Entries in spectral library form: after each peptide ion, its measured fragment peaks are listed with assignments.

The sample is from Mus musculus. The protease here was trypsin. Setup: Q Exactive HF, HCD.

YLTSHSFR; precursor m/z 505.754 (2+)
136.075:100 (immonium Y), 221.091:98, 772.463:78, 238.117:70, 210.123:69, 734.355:68 (y6), 659.381:64, 249.159:63 (a2)
129.102:55, 175.118:50 (y1), 193.096:38, 798.418:36, 185.164:34, 247.143:29, 213.159:27, 147.112:27
260.195:26, 588.341:23, 127.086:23, 633.309:20 (y5), 514.272:20, 628.318:18, 246.181:18, 351.202:17
546.275:16 (y4), 166.061:15, 120.080:15 (immonium F), 261.160:14, 219.149:13, 727.376:13, 771.356:12, 233.163:12
785.427:12, 130.086:12, 847.436:12 (y7), 409.217:12 (y3), 284.196:11, 158.091:11 (y1-NH3), 277.153:11 (b2), 884.455:11
Posterior probability: 0.99

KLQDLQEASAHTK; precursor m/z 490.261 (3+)
338.181:100, 642.319:74, 129.102:68 (y1-H2O), 175.119:64, 136.075:50, 185.164:45, 768.351:45, 608.352:39
440.262:39, 485.272:35 (b4), 147.112:34 (y1), 563.293:28, 543.288:25 (y5), 737.335:25, 614.324:24 (y6), 130.086:20 (y1-NH3)
743.368:18 (y7), 217.137:18, 736.287:18, 272.172:18, 598.354:17 (b5), 235.143:17, 719.339:16, 249.097:16
385.217:15 (y3), 213.159:15, 220.634:14, 570.338:13, 141.102:13, 201.123:13, 226.082:13, 130.065:13
625.291:13, 523.218:13, 357.174:12, 472.261:12, 360.172:12, 248.160:11 (y2), 468.228:11, 697.310:11
Posterior probability: 0.99

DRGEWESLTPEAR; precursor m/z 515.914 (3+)
805.386:100, 175.119:96 (y1), 472.251:96 (y4), 199.180:82, 120.081:80, 561.261:75, 227.175:63, 246.155:55 (y2)
500.281:55, 674.347:55, 129.102:48, 573.298:45 (y5), 201.123:42, 183.149:41, 842.342:36 (b7-H2O), 706.341:33
860.350:33 (b7), 242.149:32, 272.170:32, 458.192:31, 130.065:30, 217.136:30, 644.273:30 (b5), 490.225:30
529.269:29, 236.629:29 (y4 2+), 159.091:26 (immonium W), 136.075:26, 458.743:25, 211.143:25, 819.428:25, 928.480:24
233.164:23, 304.161:22, 147.112:22, 235.107:21, 1057.518:20, 773.313:20 (b6), 705.339:19, 229.118:18
Posterior probability: 0.99

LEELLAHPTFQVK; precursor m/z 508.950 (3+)
187.143:100, 215.138:52 (a2), 136.075:28, 129.102:26 (y1-H2O), 719.406:25 (y6), 147.112:22 (y1), 802.462:22, 120.081:20 (immonium F)
243.133:20 (b2), 347.228:16, 785.441:14, 130.086:14 (y1-NH3), 259.091:9, 260.196:8, 674.404:8, 474.232:8 (internal-PTFQ)
197.128:7, 209.103:7, 143.117:6, 261.090:6, 175.119:6, 357.172:6, 927.500:6 (y8), 372.173:6 (b3)
142.122:5, 246.180:5 (y2), 244.093:5, 517.297:5, 229.118:5, 622.352:5 (y5), 233.094:5, 233.164:5
642.395:5, 322.186:4 (internal-LAH), 559.377:4, 356.220:4, 169.133:4, 201.123:4, 521.303:4 (y4), 784.452:4
Posterior probability: 0.99

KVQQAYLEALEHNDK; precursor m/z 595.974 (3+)
129.102:100 (y1-H2O), 136.075:95 (immonium Y), 147.112:58 (y1), 130.086:41 (y1-NH3), 120.081:38, 175.119:34, 203.121:31, 513.241:29 (y4)
555.324:28 (b5), 614.350:25, 718.389:25 (b6), 960.483:24, 826.401:23 (y7), 170.092:23, 294.180:21, 955.444:20 (y8)
642.283:20 (y5), 755.367:18 (y6), 227.101:17, 944.505:17, 947.450:16, 376.182:16 (y3), 166.085:16, 258.144:16
736.390:16, 549.276:15, 218.095:15, 200.102:15 (internal-QA), 538.301:15 (b5-NH3), 169.133:15, 781.376:14, 243.132:13 (internal-LE)
267.107:13 (internal-EH), 215.139:13 (internal-LE-CO), 225.098:13, 199.107:13, 645.367:12, 623.302:12, 183.076:12, 173.129:11
Posterior probability: 0.99